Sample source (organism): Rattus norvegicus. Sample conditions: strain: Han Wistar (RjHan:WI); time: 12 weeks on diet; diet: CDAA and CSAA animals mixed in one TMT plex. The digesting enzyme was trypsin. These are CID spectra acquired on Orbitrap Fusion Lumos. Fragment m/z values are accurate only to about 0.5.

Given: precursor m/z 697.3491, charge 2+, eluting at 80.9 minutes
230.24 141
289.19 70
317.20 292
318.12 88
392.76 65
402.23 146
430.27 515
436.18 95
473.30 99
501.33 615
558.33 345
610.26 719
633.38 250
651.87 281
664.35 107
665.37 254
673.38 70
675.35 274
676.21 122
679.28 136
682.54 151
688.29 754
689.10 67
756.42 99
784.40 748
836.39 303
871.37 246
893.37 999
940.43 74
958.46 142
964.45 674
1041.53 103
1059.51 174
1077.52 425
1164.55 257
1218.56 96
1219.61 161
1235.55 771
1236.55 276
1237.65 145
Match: [TMT6plex]-SLAGPESSTC[Carbamidomethyl]R
Reliability: high
Runners-up: -
Intensity explained: 69%
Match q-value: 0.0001
Residues whose order the peaks leave open: P5-E6
Marked peaks: 289.19 a1; 317.20 b1; 392.76 b6(2+); 402.23 a2; 430.27 b2; 436.18 y3; 473.30 a3; 501.33 b3; 558.33 b4; 610.26 y5; 688.29 parent-H2O(2+); 756.42 a6; 784.40 b6; 836.39 y7; 871.37 b7; 893.37 y8; 940.43 b8-H2O; 958.46 b8; 964.45 y9; 1041.53 b9-H2O; 1059.51 b9; 1077.52 y10; 1219.61 b10